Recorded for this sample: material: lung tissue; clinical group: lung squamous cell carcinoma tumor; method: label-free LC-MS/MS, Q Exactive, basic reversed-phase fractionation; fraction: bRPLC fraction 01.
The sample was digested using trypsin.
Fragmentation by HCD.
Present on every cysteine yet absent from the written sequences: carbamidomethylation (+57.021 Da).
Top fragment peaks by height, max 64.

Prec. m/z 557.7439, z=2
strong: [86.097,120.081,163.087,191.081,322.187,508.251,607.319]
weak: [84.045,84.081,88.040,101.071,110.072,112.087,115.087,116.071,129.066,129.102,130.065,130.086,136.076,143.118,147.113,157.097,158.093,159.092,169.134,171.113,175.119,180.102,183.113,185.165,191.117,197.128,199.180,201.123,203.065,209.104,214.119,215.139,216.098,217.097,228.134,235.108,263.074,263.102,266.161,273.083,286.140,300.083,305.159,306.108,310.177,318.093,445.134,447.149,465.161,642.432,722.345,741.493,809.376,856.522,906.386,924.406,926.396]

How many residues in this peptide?
Peptide length = 9 residues.

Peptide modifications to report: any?
Yes. Reportable: carbamylation on the N-terminus.

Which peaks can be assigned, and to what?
{"175.119": "y1", "322.187": "y2", "508.251": "y4", "607.319": "y5", "722.345": "y6", "809.376": "y7", "924.406": "y8", "191.081": "b1", "306.108": "b2", "158.093": "y1-NH3", "305.159": "y2-NH3", "906.386": "y8-H2O", "163.087": "a1", "129.102": "VG-CO internal", "157.097": "VG internal", "203.065": "DS internal", "286.140": "VGE internal", "300.083": "DSD-H2O internal", "318.093": "DSD internal", "84.045": "immonium E-H2O", "88.040": "immonium D", "112.087": "immonium R-NH3", "120.081": "immonium F"}

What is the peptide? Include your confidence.
[+43.0058]-FDSDVGEFR
Confidence: almost certain, 99%
Alternatives: none in contention

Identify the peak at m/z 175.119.
m/z 175.119 is due to y1, that is, the last residue (R), charge 1+.

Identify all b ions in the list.
b1 and b2.

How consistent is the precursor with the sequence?
We calculate m/z 557.7436, so the error is +0.5 ppm.